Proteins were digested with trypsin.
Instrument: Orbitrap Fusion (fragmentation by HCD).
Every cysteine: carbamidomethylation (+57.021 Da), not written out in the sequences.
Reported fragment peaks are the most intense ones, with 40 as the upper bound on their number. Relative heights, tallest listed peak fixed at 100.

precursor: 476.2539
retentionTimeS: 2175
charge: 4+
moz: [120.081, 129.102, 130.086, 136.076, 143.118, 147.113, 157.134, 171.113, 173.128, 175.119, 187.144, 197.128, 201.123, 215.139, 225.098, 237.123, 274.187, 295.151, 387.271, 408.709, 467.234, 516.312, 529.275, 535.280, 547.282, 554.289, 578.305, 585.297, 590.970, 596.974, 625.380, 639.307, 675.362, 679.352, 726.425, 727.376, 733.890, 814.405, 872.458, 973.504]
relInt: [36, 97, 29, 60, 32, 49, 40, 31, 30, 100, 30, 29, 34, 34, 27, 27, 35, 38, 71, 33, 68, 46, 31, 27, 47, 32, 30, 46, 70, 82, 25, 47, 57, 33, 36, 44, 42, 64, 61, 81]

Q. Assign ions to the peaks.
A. 143.118 a2; 171.113 b2; 175.119 y1; 274.187 y2; 387.271 y3; 516.312 y4; 535.280 y14+++; 554.289 y15+++; 596.974 y17+++; 679.352 b8; 733.890 y13++; 872.458 y7; 973.504 y8

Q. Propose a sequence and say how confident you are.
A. LGAGHTAAIHTNNQELVR
Conf.: near certain, 99%
Not ruled out: -